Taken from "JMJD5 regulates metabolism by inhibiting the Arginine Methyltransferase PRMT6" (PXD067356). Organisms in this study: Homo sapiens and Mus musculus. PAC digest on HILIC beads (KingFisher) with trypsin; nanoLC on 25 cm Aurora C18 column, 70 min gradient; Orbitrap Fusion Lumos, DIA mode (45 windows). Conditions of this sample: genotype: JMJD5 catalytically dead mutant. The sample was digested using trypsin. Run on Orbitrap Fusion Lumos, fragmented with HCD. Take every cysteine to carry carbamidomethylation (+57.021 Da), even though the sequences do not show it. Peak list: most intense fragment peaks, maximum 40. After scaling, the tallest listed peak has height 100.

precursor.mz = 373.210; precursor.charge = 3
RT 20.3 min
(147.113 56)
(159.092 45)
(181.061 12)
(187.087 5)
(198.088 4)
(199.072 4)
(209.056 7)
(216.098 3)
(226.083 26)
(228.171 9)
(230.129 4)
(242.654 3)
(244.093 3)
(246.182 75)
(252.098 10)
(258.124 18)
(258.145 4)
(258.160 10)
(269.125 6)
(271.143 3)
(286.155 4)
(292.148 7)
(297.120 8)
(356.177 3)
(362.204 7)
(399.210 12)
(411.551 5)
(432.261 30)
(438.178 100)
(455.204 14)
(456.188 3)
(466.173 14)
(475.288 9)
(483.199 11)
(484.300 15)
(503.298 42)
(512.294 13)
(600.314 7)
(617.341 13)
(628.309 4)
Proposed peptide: ARGNIMLSQK (98%)
Modifications: none
Share of listed intensity explained: 18%
Cleavages seen: 5 of 9
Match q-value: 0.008
Precursor neutral mass: 1116.608 Da
Residues whose order the peaks leave open: A1-N4, S8-Q9
Marked peaks: y1 = 147.113, y2-NH3 = 258.145, y3 = 362.204, b4 = 399.210, y4 = 475.288, a5 = 484.300, b5 = 512.294